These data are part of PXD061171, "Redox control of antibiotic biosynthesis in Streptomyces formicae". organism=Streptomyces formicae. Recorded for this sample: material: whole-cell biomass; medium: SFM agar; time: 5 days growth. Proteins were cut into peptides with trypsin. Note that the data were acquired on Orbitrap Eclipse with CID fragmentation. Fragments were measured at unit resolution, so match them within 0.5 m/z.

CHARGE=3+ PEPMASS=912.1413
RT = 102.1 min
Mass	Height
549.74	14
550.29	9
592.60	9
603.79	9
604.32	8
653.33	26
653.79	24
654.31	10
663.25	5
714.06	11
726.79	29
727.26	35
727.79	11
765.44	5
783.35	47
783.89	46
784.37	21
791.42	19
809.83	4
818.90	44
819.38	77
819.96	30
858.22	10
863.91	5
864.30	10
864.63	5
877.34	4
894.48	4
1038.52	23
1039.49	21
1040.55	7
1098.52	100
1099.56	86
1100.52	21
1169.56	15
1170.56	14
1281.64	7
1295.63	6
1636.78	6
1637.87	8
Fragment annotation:
y9 1098.52
y9 2+ 549.74
y10 1169.56
b4 765.44
b5 894.48
b8 2+ 603.79
b9 2+ 653.33
b10 2+ 727.26
b11 2+ 783.35
b12 1636.78
b12 2+ 819.38
b12-H2O 2+ 809.83
y9 iso1 1099.56
y10 iso1 1170.56
Assignment: (tmtpro)-ESM(ox)PEAQLVFLAPPSWDELVR
ID confidence: low
Precursor neutral mass: 2733.402 Da